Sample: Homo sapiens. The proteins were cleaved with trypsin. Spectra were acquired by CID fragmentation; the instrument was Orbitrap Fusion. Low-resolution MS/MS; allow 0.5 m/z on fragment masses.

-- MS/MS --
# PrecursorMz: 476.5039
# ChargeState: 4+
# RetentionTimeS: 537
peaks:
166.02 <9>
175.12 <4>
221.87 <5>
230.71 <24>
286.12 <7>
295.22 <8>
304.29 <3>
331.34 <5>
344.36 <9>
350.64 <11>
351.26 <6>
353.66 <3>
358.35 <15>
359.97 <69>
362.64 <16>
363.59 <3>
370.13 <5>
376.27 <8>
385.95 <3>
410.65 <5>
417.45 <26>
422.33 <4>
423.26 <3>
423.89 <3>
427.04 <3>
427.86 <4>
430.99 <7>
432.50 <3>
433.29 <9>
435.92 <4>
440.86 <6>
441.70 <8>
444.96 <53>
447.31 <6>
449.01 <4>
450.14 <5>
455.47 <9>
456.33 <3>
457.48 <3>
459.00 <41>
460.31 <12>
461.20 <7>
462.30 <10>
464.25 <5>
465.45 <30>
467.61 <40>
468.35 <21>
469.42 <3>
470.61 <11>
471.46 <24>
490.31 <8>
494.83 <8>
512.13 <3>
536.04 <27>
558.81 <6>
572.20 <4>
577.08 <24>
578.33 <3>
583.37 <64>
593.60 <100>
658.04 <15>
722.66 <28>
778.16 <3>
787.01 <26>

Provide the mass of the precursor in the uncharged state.
From (m/z − 1.00728) × 4 we get 1901.986 Da.

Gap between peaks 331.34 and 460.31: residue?
The gap is 128.97, which matches glutamate (E), residue mass 129.04.

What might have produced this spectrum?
{"[TMT6plex]-GK[TMT6plex]APEEDEEERR": "99%"}

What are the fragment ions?
y1: 175.12
y2: 331.34
y2 2+: 166.02
y3: 460.31
y3 2+: 230.71
y5 2+: 359.97
y6 2+: 417.45
b3 2+: 358.35
b5 2+: 471.46
b6 2+: 536.04
b7 2+: 593.60
b8 2+: 658.04
b9 2+: 722.66
b10 2+: 787.01
b11 3+: 577.08

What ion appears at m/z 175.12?
That's y1 at m/z 175.12, in other words the last residue (R), charge 1+.

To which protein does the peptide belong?
Mitochondrial inner membrane m-AAA protease component paraplegin (SPG7, Q9UQ90), residues 118 to 129.

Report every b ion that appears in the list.
b3, b5, b6, b7, b8, b9, b10 and b11.